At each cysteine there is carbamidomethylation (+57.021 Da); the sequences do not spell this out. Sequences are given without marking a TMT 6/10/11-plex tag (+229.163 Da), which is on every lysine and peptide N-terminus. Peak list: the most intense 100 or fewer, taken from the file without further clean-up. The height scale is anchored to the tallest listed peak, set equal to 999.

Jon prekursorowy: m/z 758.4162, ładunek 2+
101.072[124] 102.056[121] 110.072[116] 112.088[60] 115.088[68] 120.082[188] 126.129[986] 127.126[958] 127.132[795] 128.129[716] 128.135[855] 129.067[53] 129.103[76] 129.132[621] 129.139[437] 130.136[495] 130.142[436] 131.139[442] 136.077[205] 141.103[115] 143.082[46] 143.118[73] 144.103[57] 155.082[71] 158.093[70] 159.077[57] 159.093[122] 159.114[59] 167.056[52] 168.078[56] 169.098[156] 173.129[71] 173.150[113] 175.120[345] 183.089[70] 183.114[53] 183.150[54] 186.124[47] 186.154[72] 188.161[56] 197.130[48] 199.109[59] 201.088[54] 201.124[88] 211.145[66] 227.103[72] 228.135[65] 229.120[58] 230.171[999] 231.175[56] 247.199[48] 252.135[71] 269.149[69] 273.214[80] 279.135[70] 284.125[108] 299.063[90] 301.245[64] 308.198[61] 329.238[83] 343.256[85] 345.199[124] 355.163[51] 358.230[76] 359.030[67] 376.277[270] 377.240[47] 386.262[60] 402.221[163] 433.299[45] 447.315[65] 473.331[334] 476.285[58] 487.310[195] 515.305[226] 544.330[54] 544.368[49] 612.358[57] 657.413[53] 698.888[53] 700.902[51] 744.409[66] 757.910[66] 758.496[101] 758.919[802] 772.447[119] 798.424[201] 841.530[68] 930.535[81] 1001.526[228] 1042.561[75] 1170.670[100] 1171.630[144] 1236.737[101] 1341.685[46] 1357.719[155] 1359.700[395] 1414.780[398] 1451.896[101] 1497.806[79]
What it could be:
- DGLPGELESIRT (0.99)
Theoretical neutral mass: 1514.8143 Da
Bond coverage: 7 of 11
Protein match: Uncharacterized protein (H16_A0992, Q0KCY6)
Protein positions: 72-83
Cleavage: one end was not made by the enzyme
Annotated peaks:
102.06: y1-H2O
112.09: immonium R-NH3
126.13: reporter
127.13: reporter
127.13: reporter
128.13: reporter
128.14: reporter
129.13: reporter
129.14: reporter
130.14: reporter
130.14: reporter
131.14: reporter
230.17: cleaved tag
231.18: cleaved tag isotope
345.20: b1
402.22: b2
476.29: y4
487.31: a3
515.31: b3
612.36: b4
698.89: b11++
798.42: b6
1001.53: y9
1171.63: y11

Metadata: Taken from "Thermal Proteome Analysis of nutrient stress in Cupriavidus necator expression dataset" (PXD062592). Source organism: Cupriavidus necator H16. Experimental condition: strain: H16; material: cells. Proteins were digested with trypsin. These spectra were measured on Q Exactive. The software merged each recognised isotope cluster into one peak at charge 1.